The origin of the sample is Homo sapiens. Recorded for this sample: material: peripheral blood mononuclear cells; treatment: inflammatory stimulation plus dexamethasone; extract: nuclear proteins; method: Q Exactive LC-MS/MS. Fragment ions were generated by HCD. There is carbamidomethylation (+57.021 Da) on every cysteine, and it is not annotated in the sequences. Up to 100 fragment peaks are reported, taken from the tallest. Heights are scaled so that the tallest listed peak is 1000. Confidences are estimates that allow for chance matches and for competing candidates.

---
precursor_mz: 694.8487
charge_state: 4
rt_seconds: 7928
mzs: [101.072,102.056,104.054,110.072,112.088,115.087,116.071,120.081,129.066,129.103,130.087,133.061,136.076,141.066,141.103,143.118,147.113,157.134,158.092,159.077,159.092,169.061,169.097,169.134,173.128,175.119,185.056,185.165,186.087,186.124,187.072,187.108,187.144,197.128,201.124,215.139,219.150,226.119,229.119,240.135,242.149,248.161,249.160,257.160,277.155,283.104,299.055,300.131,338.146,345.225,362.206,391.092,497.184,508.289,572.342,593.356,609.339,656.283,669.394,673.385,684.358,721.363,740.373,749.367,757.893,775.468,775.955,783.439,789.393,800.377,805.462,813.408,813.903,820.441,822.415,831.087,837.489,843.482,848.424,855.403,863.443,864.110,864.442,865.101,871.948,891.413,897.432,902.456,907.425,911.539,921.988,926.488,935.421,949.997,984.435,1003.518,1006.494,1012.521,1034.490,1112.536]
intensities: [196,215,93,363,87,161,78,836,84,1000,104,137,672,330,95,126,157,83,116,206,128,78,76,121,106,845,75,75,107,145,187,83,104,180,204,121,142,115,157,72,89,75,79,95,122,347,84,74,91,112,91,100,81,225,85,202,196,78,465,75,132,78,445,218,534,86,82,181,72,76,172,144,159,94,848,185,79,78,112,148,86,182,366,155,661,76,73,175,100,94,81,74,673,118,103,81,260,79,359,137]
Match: ADVYRDGTGVVEFVRKEDMTYAVR (99%)
Molecular formula: C121H190N34O39S; Monoisotopic mass: 2775.3650 Da; Precursor mass error: +0.2 ppm; Share of listed intensity explained: 54%; Backbone bonds with an ion: 17 of 23; Residues whose order the peaks leave open: Y4-T8, V14-R15, A22-V23
Marked peaks:
102.056: immonium E
104.054: immonium M
112.088: immonium R-NH3
120.081: immonium F
136.076: immonium Y
158.092: y1-NH3+
159.077: a2+
169.061: b2-H2O+
175.119: y1+
187.072: b2+
201.124: internal-VE-CO
229.119: internal-VE
257.160: y2-NH3+
345.225: y3+
508.289: y4+
609.339: y5+
684.358: y11++
740.373: y6+
757.893: y12++
813.408: y13-H2O++
813.903: y13-NH3++
822.415: y13++
831.087: y21+++
855.403: y7+
863.443: y14-NH3++
864.110: y22+++
864.442: y22+++ 13C
871.948: y14++
902.456: y23+++
907.425: a9+
935.421: b9+
949.997: y16++
984.435: y8+
1006.494: a10+
1034.490: b10+
1112.536: y9+